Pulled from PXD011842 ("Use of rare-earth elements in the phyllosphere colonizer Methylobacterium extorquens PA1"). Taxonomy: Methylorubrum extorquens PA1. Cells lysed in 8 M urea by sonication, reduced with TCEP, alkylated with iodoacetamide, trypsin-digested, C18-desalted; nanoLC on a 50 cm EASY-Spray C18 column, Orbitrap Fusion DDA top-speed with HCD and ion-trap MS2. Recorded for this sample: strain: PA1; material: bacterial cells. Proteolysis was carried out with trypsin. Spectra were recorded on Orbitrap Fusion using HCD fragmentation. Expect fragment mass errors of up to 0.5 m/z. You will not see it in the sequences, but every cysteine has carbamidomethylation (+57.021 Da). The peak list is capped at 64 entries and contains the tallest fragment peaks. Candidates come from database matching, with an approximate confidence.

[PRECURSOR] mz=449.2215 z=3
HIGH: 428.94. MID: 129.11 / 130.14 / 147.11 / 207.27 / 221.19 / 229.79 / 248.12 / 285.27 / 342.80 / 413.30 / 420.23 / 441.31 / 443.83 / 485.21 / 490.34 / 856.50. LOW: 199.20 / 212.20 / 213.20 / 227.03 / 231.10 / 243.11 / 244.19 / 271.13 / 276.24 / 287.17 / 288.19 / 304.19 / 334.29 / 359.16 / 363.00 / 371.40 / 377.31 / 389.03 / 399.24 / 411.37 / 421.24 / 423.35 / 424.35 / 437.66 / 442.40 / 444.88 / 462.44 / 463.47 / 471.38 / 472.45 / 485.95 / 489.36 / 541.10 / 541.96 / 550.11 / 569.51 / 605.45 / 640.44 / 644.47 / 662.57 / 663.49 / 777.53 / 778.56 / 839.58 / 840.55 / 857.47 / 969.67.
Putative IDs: {"RFHQDGDLETK": 0.99}
Modified residues: none; Formula: C57H88N18O20; Calculated monoisotopic mass: 1344.6422 Da; Mass error: +0.3 ppm; Share of listed intensity explained: 59%
Fragment assignments: 129.11 a(1) or y(1)-H2O, 147.11 y(1), 221.19 b(3)^2, 248.12 y(2), 276.24 a(2), 285.27 b(4)^2, 287.17 b(2)-NH3, 304.19 b(2), 342.80 b(5)^2, 359.16 y(3)-H2O, 371.40 b(6)^2, 377.31 y(3), 413.30 a(3), 423.35 b(3)-H2O, 428.94 b(7)^2, 441.31 b(3), 442.40 b(3)+i, 485.21 b(8)^2, 490.34 y(4), 569.51 b(4), 605.45 y(5), 662.57 y(6), 663.49 y(6)+i, 777.53 y(7), 856.50 b(7), 857.47 b(7)+i, 969.67 b(8)